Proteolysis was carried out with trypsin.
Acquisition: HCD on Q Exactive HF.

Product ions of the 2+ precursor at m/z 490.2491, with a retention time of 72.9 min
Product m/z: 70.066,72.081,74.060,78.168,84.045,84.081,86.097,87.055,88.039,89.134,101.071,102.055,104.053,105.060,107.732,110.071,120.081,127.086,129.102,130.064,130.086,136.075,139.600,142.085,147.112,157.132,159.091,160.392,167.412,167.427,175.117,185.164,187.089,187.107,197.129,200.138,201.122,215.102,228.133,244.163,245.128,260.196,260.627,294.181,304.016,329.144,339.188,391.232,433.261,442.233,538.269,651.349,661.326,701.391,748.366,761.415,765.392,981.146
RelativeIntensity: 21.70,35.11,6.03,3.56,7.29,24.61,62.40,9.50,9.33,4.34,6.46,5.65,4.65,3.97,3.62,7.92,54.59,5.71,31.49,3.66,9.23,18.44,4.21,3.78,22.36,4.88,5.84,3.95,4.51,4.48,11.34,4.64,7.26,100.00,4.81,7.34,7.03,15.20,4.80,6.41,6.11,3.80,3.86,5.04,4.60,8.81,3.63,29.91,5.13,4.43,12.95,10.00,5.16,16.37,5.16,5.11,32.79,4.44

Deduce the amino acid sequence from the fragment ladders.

For the precursor at m/z 490.2491 in charge state 2+, the neutral mass is 978.484 Da.

y-ion ladder, read starting at the C-terminus, from H2O plus a proton (19.018):
y1 147.112: +128.094 = K
y2 294.181: +147.069 = F
y3 391.232: +97.051 = P
y4 538.269: +147.037 = M(+15.99)
y5 651.349: +113.080 = L/I
y6 765.392: +114.043 = N
From the end of the y ladder to the whole peptide (MH+): 214.10 = a gap that fits D + V (order open)

Reading from the N-terminal end, the b series starts at a proton (1.007):
b2 215.102: +214.095 = a gap that fits D + V (order open)
b3 329.144: +114.042 = N

Partial sequence: {214.095}NLM[+15.9949]PFK. Any L could be I.

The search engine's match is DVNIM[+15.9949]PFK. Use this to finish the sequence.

The gap of 214.095 is DV, calculated 214.095.
Peptide mass: 978.484 Da (calculated).

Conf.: 99%
Fragment annotation:
* 187.107 = a2
* 86.097 = immonium L/I
* 120.081 = immonium F
* 72.081 = immonium V
* 765.392 = y6
* 129.102 = y1-18
* 391.232 = y3
* 84.081 = immonium K-17
* 147.112 = y1
* 70.066 = immonium P
* 701.391 = y6-64
* 215.102 = b2
* 538.269 = y4
* 651.349 = y5
* 87.055 = immonium N
* 88.039 = a1
* 130.086 = y1-17
* 329.144 = b3
* 200.138 = internal-NI-28
* 245.128 = internal-PF
* 748.366 = y6-17
* 294.181 = y2
* 228.133 = internal-NI
* 104.053 = immonium M